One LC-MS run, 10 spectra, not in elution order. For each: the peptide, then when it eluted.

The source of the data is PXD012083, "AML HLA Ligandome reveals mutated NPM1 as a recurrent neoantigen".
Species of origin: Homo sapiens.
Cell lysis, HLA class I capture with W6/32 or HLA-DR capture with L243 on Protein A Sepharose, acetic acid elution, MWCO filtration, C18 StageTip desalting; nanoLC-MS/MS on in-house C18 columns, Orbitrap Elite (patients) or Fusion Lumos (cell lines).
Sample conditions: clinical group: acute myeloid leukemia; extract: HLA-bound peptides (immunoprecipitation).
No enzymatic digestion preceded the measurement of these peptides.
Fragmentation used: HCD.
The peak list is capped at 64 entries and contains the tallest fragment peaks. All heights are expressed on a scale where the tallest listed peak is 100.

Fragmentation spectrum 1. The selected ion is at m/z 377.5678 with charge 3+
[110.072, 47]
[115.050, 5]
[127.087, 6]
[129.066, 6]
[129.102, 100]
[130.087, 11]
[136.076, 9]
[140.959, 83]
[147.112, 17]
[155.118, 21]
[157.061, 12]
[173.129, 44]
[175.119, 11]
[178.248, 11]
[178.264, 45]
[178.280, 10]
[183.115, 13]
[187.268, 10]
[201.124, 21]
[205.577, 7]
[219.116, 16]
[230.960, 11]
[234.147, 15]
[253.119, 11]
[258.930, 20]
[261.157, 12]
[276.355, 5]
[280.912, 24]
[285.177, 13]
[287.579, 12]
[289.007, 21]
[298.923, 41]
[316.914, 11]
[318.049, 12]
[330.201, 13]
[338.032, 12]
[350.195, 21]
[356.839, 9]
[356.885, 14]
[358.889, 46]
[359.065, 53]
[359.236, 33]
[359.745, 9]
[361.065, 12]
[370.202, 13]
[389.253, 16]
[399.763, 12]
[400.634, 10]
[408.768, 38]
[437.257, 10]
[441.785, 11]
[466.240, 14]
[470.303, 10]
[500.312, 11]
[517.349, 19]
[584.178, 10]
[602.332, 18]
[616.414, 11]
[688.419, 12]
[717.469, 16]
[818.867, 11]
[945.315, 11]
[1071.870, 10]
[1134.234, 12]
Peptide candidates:
- NSIVTVKKNK	99%
Identified fragments: 129.102 = y1-H2O, 408.768 = y7 2+, 359.236 = y6 2+, 517.349 = y4, 147.112 = y1, 389.253 = y3, 717.469 = y6, 261.157 = y2, 399.763 = y7-H2O 2+, 130.087 = y1-NH3, 500.312 = y4-NH3, 616.414 = y5
Elution time: 11.2 minutes

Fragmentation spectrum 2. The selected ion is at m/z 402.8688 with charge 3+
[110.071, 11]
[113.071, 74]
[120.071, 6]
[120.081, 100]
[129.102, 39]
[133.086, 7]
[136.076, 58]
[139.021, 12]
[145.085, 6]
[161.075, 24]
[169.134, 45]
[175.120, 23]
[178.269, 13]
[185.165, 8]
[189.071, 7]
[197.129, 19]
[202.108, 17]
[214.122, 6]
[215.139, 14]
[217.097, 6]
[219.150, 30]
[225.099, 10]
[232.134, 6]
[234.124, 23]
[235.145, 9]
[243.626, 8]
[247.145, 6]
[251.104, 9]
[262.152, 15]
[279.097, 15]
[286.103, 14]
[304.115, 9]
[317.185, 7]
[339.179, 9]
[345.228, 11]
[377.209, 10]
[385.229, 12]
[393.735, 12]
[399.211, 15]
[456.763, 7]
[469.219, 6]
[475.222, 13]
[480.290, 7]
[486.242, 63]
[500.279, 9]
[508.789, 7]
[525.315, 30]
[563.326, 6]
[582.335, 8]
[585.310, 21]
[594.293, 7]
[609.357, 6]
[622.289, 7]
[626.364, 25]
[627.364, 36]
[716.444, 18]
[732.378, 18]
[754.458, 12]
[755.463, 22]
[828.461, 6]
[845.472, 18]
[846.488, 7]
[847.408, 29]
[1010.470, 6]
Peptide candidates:
- PVYDFVSHSR	99%
Identified fragments: 120.081 = imm(F), 486.242 = y4, 136.076 = imm(Y), 169.134 = a2, 219.150 = int. FV-CO, 847.408 = y7, 175.120 = y1, 585.310 = y5, 197.129 = b2, 732.378 = y6, 262.152 = y2, 279.097 = int. YD, 399.211 = y3, 475.222 = b4, 110.071 = imm(H), 225.099 = int. SH, 251.104 = int. YD-CO, 243.626 = y4 2+, 622.289 = b5, 594.293 = a5, 247.145 = int. FV, 1010.470 = y8, 469.219 = y4-NH3
Elution time: 53.1 minutes

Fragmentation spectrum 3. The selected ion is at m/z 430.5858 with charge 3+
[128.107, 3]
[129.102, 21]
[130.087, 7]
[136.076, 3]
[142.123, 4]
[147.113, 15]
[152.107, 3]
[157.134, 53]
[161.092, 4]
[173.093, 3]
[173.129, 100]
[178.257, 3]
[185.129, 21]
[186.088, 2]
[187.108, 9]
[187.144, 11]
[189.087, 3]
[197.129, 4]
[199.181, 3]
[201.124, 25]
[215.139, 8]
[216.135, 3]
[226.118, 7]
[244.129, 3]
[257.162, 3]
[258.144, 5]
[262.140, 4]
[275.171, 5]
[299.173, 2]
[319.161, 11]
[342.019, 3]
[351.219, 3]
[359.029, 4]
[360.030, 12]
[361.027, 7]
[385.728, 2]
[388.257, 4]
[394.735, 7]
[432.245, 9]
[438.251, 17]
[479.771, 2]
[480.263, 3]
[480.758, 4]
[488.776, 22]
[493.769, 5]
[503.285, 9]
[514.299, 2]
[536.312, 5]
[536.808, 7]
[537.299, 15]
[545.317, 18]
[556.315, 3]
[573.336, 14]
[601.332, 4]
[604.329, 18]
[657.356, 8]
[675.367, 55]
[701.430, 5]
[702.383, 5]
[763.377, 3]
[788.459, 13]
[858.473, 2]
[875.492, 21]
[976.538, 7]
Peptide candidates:
- SLLTSSKGQLQK	99%
Identified fragments: 173.129 = a2, 201.124 = b2, 488.776 = y9 2+, 875.492 = y8, 129.102 = y1-H2O, 545.317 = y10 2+, 438.251 = y8 2+, 147.113 = y1, 573.336 = y5, 788.459 = y7, 187.144 = int. LT-CO, 215.139 = int. LT, 394.735 = y7 2+, 976.538 = y9, 130.087 = y1-NH3, 536.808 = y10-NH3 2+, 701.430 = y6, 536.312 = y10-H2O 2+, 258.144 = y2-NH3, 275.171 = y2, 388.257 = y3, 197.129 = int. LT-H2O, 161.092 = int. TS-CO, 189.087 = int. TS, 556.315 = y5-NH3, 257.162 = y2-H2O, 216.135 = int. SK, 480.263 = y9-NH3 2+, 351.219 = y6 2+, 479.771 = y9-H2O 2+, 858.473 = y8-NH3, 385.728 = y7-H2O 2+, 186.088 = int. GQ, 299.173 = int. GQL
Elution time: 40.2 minutes

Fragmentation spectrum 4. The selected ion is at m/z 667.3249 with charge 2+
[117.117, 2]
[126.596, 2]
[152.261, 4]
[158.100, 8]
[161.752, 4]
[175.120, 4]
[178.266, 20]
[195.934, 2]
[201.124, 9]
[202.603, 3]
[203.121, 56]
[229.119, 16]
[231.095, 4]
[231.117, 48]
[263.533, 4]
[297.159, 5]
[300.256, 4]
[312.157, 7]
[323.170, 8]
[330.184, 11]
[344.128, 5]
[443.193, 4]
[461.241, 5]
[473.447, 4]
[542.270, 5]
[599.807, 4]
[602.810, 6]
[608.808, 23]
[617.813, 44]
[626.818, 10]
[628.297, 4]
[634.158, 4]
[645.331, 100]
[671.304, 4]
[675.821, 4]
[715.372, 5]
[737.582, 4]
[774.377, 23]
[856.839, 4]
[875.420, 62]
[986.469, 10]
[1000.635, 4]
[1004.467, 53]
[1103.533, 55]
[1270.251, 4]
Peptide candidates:
- MVVETEPSSAQR	99%
Identified fragments: 645.331 = y6, 875.420 = y8, 203.121 = a2, 1103.533 = y10, 1004.467 = y9, 231.117 = b2, 774.377 = y7, 229.119 = int. VE, 330.184 = b3, 986.469 = y9-H2O, 201.124 = int. VE-CO, 323.170 = y6 2+, 542.270 = b5-H2O, 461.241 = y4, 628.297 = y6-NH3, 671.304 = b6-H2O, 175.120 = y1
Elution time: 36.8 minutes

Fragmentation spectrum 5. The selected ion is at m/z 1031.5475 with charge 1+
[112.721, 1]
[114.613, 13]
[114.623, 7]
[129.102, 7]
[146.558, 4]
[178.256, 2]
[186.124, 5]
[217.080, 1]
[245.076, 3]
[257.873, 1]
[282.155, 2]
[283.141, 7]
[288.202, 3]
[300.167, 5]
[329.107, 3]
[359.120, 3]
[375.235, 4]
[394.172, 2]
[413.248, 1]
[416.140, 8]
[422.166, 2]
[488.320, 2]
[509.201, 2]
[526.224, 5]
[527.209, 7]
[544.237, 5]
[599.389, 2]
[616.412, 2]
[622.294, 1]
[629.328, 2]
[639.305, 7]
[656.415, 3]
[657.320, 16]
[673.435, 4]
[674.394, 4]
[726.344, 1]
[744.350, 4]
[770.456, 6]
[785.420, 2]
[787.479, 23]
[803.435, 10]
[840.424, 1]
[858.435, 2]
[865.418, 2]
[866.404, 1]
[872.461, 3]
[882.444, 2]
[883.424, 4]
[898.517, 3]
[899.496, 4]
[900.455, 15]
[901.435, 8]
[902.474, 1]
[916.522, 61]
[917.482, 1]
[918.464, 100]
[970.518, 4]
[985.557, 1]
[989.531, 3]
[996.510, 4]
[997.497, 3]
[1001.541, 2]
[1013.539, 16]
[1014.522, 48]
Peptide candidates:
- DENGKISRL	99%
Identified fragments: 916.522 = y8, 1014.522 = parent-NH3, 787.479 = y7, 1013.539 = parent-H2O, 657.320 = b6, 900.455 = b8, 416.140 = b4, 527.209 = b5-NH3, 639.305 = b6-H2O, 770.456 = y7-NH3, 544.237 = b5, 526.224 = b5-H2O, 186.124 = int. GK, 300.167 = int. NGK, 883.424 = b8-NH3, 899.496 = y8-NH3, 744.350 = b7, 673.435 = y6, 375.235 = y3, 656.415 = y6-NH3, 245.076 = b2, 898.517 = y8-H2O, 359.120 = b3, 288.202 = y2, 872.461 = a8, 599.389 = y5-NH3, 882.444 = b8-H2O, 488.320 = y4, 629.328 = a6, 616.412 = y5, 413.248 = int. NGKI, 726.344 = b7-H2O, 217.080 = a2
Elution time: 32.8 minutes

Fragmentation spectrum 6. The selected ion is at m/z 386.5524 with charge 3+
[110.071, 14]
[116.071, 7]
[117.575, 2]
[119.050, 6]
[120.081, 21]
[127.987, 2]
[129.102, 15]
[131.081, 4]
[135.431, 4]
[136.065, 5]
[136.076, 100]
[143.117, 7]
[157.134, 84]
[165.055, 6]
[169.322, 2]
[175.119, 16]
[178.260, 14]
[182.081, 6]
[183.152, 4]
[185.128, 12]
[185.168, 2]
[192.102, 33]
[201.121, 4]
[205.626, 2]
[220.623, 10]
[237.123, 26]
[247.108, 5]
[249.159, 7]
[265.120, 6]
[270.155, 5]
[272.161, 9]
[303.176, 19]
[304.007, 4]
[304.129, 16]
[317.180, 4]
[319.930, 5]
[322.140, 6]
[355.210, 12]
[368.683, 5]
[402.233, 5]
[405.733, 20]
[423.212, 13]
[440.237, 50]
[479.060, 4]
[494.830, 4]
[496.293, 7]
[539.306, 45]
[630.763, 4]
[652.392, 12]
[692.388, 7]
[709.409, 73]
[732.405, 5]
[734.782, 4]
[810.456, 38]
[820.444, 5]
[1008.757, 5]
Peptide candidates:
- ALYTGLVHQR	99%
Identified fragments: 136.076 = imm(Y), 157.134 = a2, 709.409 = y6, 440.237 = y3, 539.306 = y4, 810.456 = y7, 237.123 = int. YT-CO, 405.733 = y7 2+, 303.176 = y2, 175.119 = y1, 304.129 = int. YTG-H2O, 110.071 = imm(H), 423.212 = y3-NH3, 652.392 = y5, 185.128 = b2, 355.210 = y6 2+, 220.623 = y3 2+, 272.161 = int. TGL, 692.388 = y6-NH3, 265.120 = int. YT, 322.140 = int. YTG, 247.108 = int. YT-H2O, 270.155 = y4 2+
Elution time: 50.6 minutes

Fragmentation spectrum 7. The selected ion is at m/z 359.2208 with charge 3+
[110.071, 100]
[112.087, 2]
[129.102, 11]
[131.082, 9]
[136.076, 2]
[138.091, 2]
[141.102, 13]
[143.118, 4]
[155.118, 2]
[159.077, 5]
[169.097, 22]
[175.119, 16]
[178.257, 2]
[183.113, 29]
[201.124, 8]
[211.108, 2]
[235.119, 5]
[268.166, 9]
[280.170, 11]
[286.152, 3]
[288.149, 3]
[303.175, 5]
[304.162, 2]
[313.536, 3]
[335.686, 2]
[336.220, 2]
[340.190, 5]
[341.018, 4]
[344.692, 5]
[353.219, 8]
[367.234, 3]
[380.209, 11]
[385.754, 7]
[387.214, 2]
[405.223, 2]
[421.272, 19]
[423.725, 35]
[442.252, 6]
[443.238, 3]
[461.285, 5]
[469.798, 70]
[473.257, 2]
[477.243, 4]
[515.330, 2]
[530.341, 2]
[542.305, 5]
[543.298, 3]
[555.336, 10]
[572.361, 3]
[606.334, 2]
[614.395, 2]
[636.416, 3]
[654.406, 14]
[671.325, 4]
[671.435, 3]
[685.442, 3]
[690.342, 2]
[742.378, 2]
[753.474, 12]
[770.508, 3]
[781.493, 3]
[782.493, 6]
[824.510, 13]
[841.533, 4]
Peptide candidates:
- HPAVVIRQR	99%
Identified fragments: 110.071 = imm(H), 469.798 = y8 2+, 169.097 = int. PA, 421.272 = y7 2+, 175.119 = y1, 654.406 = y5-NH3, 141.102 = int. PA-CO, 824.510 = y7-NH3, 753.474 = y6-NH3, 555.336 = y4-NH3, 268.166 = int. PAV, 353.219 = parent-H2O 3+, 385.754 = y6 2+, 442.252 = y3-NH3, 235.119 = b2, 303.175 = y2, 461.285 = y8-NH3 2+, 841.533 = y7, 770.508 = y6, 288.149 = b3-H2O, 367.234 = int. PAVV, 313.536 = y8 3+, 572.361 = y4, 286.152 = y2-NH3, 636.416 = int. PAVVIR, 671.435 = y5, 112.087 = imm(R-NH3), 336.220 = y5 2+, 387.214 = b4-H2O, 405.223 = b4
Elution time: 21.6 minutes

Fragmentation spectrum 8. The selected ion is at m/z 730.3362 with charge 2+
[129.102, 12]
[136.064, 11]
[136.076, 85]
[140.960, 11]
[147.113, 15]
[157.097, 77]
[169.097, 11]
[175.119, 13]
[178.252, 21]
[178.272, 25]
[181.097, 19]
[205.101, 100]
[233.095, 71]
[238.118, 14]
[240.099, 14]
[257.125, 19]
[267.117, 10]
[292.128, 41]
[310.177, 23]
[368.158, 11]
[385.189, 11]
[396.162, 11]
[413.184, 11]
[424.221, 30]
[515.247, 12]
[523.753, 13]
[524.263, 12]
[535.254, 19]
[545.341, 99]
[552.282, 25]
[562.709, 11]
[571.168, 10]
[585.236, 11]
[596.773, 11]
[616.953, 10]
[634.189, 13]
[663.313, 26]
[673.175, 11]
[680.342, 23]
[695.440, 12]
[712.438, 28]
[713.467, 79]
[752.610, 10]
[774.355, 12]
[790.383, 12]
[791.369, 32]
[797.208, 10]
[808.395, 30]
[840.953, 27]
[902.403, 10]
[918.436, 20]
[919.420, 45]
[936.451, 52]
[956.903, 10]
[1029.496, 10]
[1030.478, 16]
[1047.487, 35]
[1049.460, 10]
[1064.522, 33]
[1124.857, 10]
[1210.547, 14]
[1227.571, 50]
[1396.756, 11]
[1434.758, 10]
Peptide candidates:
- TMYQQQQQNYK	99%
Identified fragments: 205.101 = a2, 136.076 = imm(Y), 233.095 = b2, 936.451 = y7, 1227.571 = y9, 919.420 = y7-NH3, 292.128 = int. YQ, 1047.487 = y8-NH3, 1064.522 = y8, 791.369 = y6-NH3, 424.221 = y3, 808.395 = y6, 663.313 = y5-NH3, 552.282 = y4, 680.342 = y5, 310.177 = y2, 535.254 = y4-NH3, 257.125 = int. QQ, 147.113 = y1, 1210.547 = y9-NH3, 129.102 = y1-H2O, 396.162 = b3, 368.158 = a3
Elution time: 33.7 minutes

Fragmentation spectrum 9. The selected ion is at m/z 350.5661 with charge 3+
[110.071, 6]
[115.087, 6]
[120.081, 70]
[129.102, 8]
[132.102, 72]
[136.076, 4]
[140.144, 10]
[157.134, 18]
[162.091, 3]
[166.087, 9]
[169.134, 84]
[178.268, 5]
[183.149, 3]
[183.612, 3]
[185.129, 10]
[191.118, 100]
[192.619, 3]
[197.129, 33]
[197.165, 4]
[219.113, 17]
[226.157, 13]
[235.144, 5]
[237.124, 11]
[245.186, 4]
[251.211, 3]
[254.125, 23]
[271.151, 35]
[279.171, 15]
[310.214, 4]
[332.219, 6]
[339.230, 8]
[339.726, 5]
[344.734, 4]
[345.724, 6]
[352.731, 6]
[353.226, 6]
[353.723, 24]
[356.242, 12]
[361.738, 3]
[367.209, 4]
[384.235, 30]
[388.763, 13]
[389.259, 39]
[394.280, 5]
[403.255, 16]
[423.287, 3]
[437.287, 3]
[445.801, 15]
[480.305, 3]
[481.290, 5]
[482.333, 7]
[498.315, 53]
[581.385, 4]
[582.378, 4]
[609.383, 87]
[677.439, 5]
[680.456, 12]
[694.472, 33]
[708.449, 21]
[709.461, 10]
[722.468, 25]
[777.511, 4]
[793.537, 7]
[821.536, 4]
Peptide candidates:
- NRLPKPVLL	99%
Identified fragments: 609.383 = b5, 132.102 = y1, 271.151 = b2, 384.235 = b3, 353.723 = b6 2+, 254.125 = b2-NH3, 403.255 = b7 2+, 356.242 = a3, 481.290 = b4, 581.385 = a5, 310.214 = int. PVL, 245.186 = y2, 367.209 = b3-NH3, 192.619 = b3 2+
Elution time: 60.9 minutes

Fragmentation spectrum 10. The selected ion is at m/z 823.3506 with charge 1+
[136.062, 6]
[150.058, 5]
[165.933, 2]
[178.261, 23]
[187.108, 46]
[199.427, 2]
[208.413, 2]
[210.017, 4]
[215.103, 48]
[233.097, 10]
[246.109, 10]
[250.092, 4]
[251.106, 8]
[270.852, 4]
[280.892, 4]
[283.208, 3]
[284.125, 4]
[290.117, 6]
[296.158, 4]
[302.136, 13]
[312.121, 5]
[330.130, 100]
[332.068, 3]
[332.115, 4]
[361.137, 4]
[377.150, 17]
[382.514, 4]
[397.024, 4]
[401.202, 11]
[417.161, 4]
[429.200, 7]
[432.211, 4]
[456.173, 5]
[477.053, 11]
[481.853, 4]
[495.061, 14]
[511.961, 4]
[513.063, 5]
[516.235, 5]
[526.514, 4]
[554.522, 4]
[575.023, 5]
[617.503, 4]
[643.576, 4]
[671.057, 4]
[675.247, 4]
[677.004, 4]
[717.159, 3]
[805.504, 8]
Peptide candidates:
- DVDVSGTM	99%
Identified fragments: 330.130 = b3, 215.103 = b2, 187.108 = a2, 377.150 = y4-H2O, 302.136 = a3, 401.202 = a4, 233.097 = y2-H2O, 246.109 = int. SGT, 251.106 = y2, 429.200 = b4, 290.117 = y3-H2O, 516.235 = b5, 150.058 = y1
Elution time: 49.5 minutes